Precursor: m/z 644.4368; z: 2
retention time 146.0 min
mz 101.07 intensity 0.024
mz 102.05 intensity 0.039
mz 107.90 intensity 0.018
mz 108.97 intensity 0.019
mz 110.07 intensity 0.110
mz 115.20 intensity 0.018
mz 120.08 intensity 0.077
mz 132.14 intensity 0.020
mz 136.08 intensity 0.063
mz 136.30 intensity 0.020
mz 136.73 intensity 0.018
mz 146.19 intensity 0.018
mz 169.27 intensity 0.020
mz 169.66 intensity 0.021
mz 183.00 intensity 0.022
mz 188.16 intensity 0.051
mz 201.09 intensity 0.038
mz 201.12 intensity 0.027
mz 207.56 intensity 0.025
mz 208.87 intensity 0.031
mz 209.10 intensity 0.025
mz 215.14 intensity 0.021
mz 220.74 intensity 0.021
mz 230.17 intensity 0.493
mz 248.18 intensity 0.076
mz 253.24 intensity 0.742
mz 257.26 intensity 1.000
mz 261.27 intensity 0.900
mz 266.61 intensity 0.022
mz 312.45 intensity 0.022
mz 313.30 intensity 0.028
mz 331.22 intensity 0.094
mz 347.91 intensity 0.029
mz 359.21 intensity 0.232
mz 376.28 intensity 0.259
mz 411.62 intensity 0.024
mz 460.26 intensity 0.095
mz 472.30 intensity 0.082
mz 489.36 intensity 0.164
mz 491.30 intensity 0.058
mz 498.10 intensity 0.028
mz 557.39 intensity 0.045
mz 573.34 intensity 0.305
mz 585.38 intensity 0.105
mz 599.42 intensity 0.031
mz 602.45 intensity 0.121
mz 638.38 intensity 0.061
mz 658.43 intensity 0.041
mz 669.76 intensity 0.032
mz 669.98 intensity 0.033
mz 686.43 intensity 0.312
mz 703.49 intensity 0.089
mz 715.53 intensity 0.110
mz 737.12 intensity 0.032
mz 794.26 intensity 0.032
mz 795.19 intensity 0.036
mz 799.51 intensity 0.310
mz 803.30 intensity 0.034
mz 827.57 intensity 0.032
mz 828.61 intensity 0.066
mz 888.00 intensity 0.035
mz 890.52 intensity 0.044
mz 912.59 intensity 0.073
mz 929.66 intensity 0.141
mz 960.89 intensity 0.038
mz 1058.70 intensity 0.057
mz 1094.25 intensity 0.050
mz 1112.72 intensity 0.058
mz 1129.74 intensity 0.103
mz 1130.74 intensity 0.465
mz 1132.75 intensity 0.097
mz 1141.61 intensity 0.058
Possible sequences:
#1 [+229.1629]-ETLILLK[+229.1629] | low
#2 [+229.1629]-ETLLILK[+229.1629] | low
Neutral mass: 1286.859 Da
Explained peaks (first sequence): 376.28: y1 | 489.36: y2 | 602.45: y3 | 715.53: y4 | 828.61: y5 | 929.66: y6 | 359.21: b1 | 460.26: b2 | 573.34: b3 | 686.43: b4 | 799.51: b5 | 912.59: b6 | 331.22: a1 | 658.43: a4 | 102.05: immonium E | 230.17: cleaved tag

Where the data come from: The sample under study is from Mytilus galloprovincialis. Sample conditions: run type: fraction series; material: gills; mixed conditions: control, solvent control (acetone) and TDCPP 10 µg/L at 7 and 28 days; extract: high pH reversed-phase peptide fraction; fraction: fraction 6. Peptides were produced with trypsin as the protease. Note that the instrument was LTQ Orbitrap Elite.